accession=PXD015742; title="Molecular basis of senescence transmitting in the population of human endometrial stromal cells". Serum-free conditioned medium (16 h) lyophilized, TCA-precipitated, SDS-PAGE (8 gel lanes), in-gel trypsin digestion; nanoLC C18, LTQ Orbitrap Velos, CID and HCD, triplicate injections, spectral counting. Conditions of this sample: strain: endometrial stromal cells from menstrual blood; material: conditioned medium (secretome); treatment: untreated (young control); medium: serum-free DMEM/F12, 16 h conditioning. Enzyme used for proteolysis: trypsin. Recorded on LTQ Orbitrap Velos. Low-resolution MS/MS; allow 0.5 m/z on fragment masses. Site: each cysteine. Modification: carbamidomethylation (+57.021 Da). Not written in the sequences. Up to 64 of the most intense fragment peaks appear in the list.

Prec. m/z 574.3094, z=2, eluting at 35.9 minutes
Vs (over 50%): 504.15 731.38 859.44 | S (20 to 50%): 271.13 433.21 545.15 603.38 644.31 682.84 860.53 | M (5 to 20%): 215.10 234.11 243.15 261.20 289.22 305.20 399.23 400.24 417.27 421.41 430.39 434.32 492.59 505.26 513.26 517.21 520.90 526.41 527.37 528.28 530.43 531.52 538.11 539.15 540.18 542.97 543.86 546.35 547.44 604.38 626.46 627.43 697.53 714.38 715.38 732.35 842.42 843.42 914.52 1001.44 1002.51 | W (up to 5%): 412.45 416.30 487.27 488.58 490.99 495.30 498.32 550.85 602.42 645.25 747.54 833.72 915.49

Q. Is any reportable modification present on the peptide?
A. No modification to report.

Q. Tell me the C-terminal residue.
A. The residue is lysine (K).

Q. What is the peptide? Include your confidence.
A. TVSESVQRNK
Conf.: 99%

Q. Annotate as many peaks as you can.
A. 261.20 y2, 545.15 y4, 644.31 y5, 731.38 y6, 504.15 b5, 603.38 b6, 1001.44 b9, 243.15 y2-H2O, 527.37 y4-H2O, 842.42 y7-H2O, 859.44 a8, 417.27 y3 or b4, 714.38 b7-NH3 or y6-NH3, 505.26 b5 iso1, 604.38 b6 iso1, 645.25 y5 iso1, 732.35 y6 iso1, 1002.51 b9 iso1

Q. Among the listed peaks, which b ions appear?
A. b5, b6 and b9.

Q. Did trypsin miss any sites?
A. 1 in total, after R8.

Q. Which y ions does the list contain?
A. y2, y4, y5 and y6.

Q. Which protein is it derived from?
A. T-cell activation Rho GTPase-activating protein (TAGAP, Q8N103), residues 696 to 705.